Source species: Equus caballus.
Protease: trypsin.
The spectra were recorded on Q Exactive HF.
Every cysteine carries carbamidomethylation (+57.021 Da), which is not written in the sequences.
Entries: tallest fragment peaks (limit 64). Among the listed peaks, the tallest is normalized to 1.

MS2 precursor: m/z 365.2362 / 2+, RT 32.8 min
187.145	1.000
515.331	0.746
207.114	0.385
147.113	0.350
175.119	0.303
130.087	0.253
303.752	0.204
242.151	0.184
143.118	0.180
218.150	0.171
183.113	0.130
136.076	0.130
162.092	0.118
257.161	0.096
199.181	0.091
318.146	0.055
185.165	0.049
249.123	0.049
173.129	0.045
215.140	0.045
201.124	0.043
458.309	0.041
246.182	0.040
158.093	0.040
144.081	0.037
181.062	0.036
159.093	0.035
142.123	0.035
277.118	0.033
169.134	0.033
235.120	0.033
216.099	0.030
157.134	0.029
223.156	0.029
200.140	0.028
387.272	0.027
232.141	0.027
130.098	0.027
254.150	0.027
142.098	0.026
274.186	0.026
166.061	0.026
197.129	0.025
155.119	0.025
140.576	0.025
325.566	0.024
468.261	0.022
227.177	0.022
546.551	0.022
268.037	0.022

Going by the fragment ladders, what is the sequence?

The 2+ precursor at m/z 365.2362 corresponds to a neutral mass of 728.458 Da.

y series, C-terminal end first, starting from the mass of water plus a proton (19.018):
y1 175.119: +156.101 = R
y2 274.186: +99.067 = V
y3 387.272: +113.086 = L/I
y4 458.309: +71.037 = A
y5 515.331: +57.022 = G
Mass difference, last y ion to MH+: 214.13 = a gap that could be L/I + T

So far the sequence reads [214.13 Da]GALVR, with masses in place of the unread parts. Leu and Ile weigh the same, so both are written L.

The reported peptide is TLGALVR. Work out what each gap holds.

214.13 = TL (calculated 214.132)
Whole peptide: calculated 728.454 Da, measured 728.458.

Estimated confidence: very high
Marked peaks:
y1-NH3 158.093
y1 175.119
a2 187.145
b2-H2O 197.129
b2 215.140
int LGA 242.151
b3-H2O 254.150
y2-NH3 257.161
y2 274.186
y3 387.272
y4 458.309
y5 515.331